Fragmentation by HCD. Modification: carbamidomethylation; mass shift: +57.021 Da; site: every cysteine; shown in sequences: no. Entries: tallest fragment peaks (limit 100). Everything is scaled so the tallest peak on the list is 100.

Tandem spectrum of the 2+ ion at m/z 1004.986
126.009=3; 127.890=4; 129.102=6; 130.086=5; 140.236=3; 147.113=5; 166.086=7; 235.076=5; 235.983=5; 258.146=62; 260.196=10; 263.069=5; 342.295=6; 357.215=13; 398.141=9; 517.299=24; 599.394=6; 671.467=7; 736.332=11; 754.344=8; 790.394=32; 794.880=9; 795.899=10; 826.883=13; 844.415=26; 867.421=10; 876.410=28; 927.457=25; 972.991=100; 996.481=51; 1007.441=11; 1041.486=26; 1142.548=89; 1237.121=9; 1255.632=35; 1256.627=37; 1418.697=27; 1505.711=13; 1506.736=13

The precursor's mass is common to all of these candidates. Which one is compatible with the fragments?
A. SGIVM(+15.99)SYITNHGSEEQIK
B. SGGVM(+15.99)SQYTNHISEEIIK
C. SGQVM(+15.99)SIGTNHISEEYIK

Answer: A
Number of matched b and y ions: 16 for A, 2 for B and 2 for C.

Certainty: confident
Fragment annotation:
* 147.11 = y1
* 260.20 = y2
* 517.30 = y4
* 790.39 = y7
* 927.46 = y8
* 1041.49 = y9
* 1142.55 = y10
* 1255.63 = y11
* 1418.70 = y12
* 1505.71 = y13
* 826.88 = y14 2+
* 876.41 = y15 2+
* 258.15 = b3
* 357.22 = b4
* 754.34 = b7
* 867.42 = b8
* 129.10 = y1-H2O
* 130.09 = y1-NH3
* 794.88 = y14-CH4SO 2+
* 844.42 = y15-CH4SO 2+
* 736.33 = b7-H2O
* 972.99 = prec-CH4SO 2+
* 996.48 = prec-NH3 2+
* 235.08 = int(M(+15.99)S)
* 398.14 = int(M(+15.99)SY)
* 1256.63 = y11 isotope